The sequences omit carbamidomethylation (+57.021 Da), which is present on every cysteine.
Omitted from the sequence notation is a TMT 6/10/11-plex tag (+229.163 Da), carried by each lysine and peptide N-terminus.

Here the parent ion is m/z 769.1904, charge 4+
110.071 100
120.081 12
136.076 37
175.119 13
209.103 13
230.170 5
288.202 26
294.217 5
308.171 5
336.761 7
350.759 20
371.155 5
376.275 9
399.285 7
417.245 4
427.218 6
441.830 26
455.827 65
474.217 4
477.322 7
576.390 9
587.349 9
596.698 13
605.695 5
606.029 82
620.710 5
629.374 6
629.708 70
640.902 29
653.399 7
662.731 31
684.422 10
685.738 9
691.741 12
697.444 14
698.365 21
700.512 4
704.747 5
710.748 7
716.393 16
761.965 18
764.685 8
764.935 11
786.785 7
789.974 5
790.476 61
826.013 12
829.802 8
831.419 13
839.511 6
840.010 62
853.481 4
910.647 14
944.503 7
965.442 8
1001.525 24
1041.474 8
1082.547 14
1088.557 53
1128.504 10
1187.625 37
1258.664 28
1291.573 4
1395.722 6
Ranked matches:
  KLPIPGTDLEGVHAVSGLDEAVEIR [0.99]
Mods: only the fixed ones; Theoretical neutral mass: 3072.7225 Da; Intensity explained: 80%; Bond coverage: 21 of 24; Precursor neutral mass: 3072.732 Da; Order not fixed by the main ion series: P5-D8
Identified fragments: 110.071 = immonium H | 175.119 = y1 | 209.103 = int HA | 230.170 = cleaved tag | 288.202 = y2 | 294.217 = b1++ | 308.171 = int VHA | 350.759 = b2++ | 371.155 = int PGTD | 399.285 = b3++ | 417.245 = y3 | 455.827 = b4++ | 587.349 = y5 | 606.029 = b13+++ | 629.708 = b14+++ | 640.902 = b8++ | 662.731 = b15+++ | 691.741 = b16+++ | 697.444 = b9++ | 698.365 = y13++ | 700.512 = b2 | 710.748 = b17+++ | 716.393 = y6 | 761.965 = b10++ | 764.685 = parent-H2O++++ | 764.935 = parent-NH3++++ | 786.785 = b19+++ | 790.476 = b11++ | 829.802 = b20+++ | 831.419 = y7 | 840.010 = b12++ | 853.481 = b21+++ | 910.647 = b4 | 944.503 = y8 | 1001.525 = y9 | 1082.547 = y21++ | 1088.557 = y10 | 1187.625 = y11 | 1258.664 = y12 | 1395.722 = y13

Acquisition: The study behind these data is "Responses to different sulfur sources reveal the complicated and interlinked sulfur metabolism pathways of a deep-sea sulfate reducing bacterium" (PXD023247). The sample was sourced from Oceanidesulfovibrio marinus. Sample details: run type: fraction series; strain: CS1; material: cells. Proteolysis: trypsin. MS/MS on Q Exactive Plus, fragmentation by HCD.